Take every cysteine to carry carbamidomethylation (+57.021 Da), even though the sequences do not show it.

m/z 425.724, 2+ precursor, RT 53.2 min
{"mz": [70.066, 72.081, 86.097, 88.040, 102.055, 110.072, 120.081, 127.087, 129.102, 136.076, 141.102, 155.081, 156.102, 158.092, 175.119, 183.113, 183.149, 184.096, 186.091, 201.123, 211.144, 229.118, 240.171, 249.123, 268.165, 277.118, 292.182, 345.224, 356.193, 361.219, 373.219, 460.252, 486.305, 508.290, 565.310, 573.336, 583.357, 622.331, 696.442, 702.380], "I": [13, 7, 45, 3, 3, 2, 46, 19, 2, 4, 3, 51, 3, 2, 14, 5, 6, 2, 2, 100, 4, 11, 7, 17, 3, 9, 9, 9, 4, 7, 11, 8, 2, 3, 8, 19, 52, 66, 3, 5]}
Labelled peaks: y1 +R at 175.119; y3 +SV at 361.219; y4 +F at 508.290; y5 +G at 565.310; y6 +G at 622.331; b2 +DL at 229.118; y1-NH3 at 158.092; a1 at 88.040; a2 at 201.123; immonium V at 72.081; immonium L/I at 86.097; immonium F at 120.081
Candidates:
  DLGGFSVR [0.99]
PTMs: none | Neutral mass: 849.433 Da
Further peaks fit a co-eluting peptide: GPIPLPTR (2+, m/z 425.76): b2 at 155.081; b3 at 268.165; y3 at 373.219; y4 at 486.305; y5 at 583.357; y6 at 696.442

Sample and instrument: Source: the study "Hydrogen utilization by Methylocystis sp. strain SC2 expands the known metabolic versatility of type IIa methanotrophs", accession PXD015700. Sample species: Methylocystis hydrogenophila. Sample details: strain: SC2; material: cells. The proteins underwent trypsin digestion. Source instrument: Q Exactive.